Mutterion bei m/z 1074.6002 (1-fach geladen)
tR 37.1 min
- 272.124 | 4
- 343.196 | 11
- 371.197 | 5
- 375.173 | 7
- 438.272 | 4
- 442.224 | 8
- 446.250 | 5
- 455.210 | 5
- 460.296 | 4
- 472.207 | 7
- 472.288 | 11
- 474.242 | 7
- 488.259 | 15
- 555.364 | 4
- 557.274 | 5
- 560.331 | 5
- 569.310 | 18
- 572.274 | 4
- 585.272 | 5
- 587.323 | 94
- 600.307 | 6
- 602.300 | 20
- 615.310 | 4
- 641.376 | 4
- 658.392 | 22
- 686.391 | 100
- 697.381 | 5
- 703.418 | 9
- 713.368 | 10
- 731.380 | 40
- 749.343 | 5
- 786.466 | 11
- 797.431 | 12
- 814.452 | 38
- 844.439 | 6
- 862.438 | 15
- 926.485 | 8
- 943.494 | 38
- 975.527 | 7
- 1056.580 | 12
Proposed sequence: VLMKDVQEI [firm]
Formula: C47H83N11O15S
Calculated mass: 1073.5791 Da
Matched intensity: 81%
Protein match: Protein LLP homolog (LLPH, Q9BRT6)
Protein's organism: Homo sapiens
Observed mass: 1073.593 Da
Residues the ladder does not order: none
Peak identities:
- 272.124 | 4 <?>
- 343.196 | 11 <internal-KDV>
- 371.197 | 5 <y3-18>
- 375.173 | 7 <internal-MKD>
- 438.272 | 4 <?>
- 442.224 | 8 <?>
- 446.250 | 5 <?>
- 455.210 | 5 <?>
- 460.296 | 4 <?>
- 472.207 | 7 <internal-DVQE>
- 472.288 | 11 <b4>
- 474.242 | 7 <internal-MKDV>
- 488.259 | 15 <internal-LMKD>
- 555.364 | 4 <?>
- 557.274 | 5 <?>
- 560.331 | 5 <?>
- 569.310 | 18 <b5-18>
- 572.274 | 4 <?>
- 585.272 | 5 <?>
- 587.323 | 94 <b5>
- 600.307 | 6 <?>
- 602.300 | 20 <?>
- 615.310 | 4 <?>
- 641.376 | 4 <?>
- 658.392 | 22 <a6>
- 686.391 | 100 <b6>
- 697.381 | 5 <?>
- 703.418 | 9 <?>
- 713.368 | 10 <?>
- 731.380 | 40 <y6>
- 749.343 | 5 <?>
- 786.466 | 11 <a7>
- 797.431 | 12 <b7-17>
- 814.452 | 38 <b7>
- 844.439 | 6 <y7-18>
- 862.438 | 15 <y7>
- 926.485 | 8 <b8-17>
- 943.494 | 38 <b8>
- 975.527 | 7 <y8>
- 1056.580 | 12 <precursor-18>

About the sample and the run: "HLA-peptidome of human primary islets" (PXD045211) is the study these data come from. The sample derives from Homo sapiens. The peptides were analyzed without enzymatic digestion. The mass spectrometer used for acquisition was timsTOF SCP.